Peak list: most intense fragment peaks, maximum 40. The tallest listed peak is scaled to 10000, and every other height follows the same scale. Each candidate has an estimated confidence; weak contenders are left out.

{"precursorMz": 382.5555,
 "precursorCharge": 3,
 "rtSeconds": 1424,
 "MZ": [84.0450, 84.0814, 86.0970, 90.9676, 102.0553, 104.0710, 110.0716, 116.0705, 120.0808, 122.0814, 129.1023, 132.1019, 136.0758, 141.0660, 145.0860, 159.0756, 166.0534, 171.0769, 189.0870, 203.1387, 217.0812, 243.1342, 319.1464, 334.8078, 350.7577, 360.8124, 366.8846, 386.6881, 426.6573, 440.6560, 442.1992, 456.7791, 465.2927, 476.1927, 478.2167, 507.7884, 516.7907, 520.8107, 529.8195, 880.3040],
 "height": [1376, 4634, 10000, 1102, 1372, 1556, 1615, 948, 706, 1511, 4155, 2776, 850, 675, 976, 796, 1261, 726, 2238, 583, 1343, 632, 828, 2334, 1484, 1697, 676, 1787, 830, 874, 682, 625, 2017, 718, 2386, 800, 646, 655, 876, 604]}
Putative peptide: SENDKKIKAL [almost certain]
PTMs: none; Chemical formula: C49H88N14O17; Theoretical neutral mass: 1144.6452 Da; Precursor mass error: -0.5 ppm; Backbone bonds with an ion: 5 of 9; Taxon: Homo sapiens
What each peak is:
E-H2O immonium: 84.05
K-NH3 immonium: 84.08
L/I immonium: 86.10
E immonium: 102.06
y1+: 132.10
a2+: 189.09
y2+: 203.14
b2+: 217.08
y6++: 350.76
y8-NH3++: 456.78
y8++: 465.29
b9++: 507.79
y9-H2O++: 520.81
y9++: 529.82

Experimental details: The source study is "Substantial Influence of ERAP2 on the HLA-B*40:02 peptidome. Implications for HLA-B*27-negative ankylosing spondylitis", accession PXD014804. Organism of origin: Homo sapiens. Experimental condition: strain: HMy2.C1R transfected with HLA-B*40:02; material: B lymphoblastoid cells; extract: HLA class I-bound peptides (W6/32 immunoaffinity, acid elution). The peptides went into the measurement without being digested by a protease. Spectra were recorded on Q Exactive using HCD fragmentation.